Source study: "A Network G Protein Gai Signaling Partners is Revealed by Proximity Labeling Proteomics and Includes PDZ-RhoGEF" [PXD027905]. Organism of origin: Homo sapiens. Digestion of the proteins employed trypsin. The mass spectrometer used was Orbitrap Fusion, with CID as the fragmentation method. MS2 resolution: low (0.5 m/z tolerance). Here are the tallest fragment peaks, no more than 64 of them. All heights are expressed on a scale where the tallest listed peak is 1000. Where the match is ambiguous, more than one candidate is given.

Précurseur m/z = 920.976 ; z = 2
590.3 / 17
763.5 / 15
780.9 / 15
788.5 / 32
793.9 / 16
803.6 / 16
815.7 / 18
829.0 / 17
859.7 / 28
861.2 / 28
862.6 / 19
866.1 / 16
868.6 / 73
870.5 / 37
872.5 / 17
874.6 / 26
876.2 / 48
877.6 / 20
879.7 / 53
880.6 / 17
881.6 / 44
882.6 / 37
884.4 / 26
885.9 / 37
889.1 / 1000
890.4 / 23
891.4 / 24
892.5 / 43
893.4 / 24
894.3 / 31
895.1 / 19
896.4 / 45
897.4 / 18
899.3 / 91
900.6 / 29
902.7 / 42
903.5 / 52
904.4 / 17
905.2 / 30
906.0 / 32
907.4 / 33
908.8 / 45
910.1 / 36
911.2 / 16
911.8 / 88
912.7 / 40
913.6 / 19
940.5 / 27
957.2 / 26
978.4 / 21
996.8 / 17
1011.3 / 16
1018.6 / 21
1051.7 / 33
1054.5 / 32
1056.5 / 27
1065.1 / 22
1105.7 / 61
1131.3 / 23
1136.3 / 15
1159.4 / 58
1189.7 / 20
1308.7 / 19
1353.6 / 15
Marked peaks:
  1105.7 y10
  892.5 b8
  874.6 b8-H2O
  911.8 precursor-H2O²⁺
  893.4 b8+i
Proposed peptides: {"[+229.1629]-SSGTSSGVLM[+15.9949]VGPNFR": 0.90}
Mods: a TMT 6/10/11-plex tag on the N-terminus and oxidation on M10
Molecular formula: C75[13C]4H130N21[15N]O26S
Monoisotopic mass: 1839.9352 Da
Share of listed intensity explained: 8%